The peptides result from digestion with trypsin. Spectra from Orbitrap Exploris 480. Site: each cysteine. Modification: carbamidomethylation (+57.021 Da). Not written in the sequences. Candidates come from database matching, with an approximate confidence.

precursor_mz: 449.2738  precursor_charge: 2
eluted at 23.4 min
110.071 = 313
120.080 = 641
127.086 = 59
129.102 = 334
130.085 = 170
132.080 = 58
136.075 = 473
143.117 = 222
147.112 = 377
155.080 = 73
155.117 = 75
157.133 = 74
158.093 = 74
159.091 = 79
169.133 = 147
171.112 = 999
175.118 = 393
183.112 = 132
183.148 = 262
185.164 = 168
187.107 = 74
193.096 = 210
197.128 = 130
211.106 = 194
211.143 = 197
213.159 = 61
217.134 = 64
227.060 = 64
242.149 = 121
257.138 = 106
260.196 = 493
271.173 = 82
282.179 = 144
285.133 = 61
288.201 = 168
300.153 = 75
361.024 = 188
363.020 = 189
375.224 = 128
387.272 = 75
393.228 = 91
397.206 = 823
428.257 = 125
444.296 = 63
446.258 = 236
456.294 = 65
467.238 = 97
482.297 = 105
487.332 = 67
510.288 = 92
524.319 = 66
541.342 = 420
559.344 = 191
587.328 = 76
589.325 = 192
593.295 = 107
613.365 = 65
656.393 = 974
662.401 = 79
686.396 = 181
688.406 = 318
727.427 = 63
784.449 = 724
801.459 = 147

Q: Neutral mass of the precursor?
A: 896.533 Da, calculated as (m/z − 1.00728) × 2.

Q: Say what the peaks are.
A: y1-H2O+ (129.102) | y1-NH3+ (130.085) | a2+ (143.117) | y1+ (147.112) | b2+ (171.112) | b3+ (242.149) | y2+ (260.196) | y5-H2O++ (271.173) | internal APL (282.179) | internal LAD (300.153) | y3+ (375.224) | internal PLAD (397.206) | y4+ (446.258) | internal PLADI (510.288) | y5+ (559.344) | y6+ (656.393) | y7+ (727.427) | y8+ (784.449)

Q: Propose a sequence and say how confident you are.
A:
1. LGAPLADIK [0.99]

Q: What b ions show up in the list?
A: b2 and b3.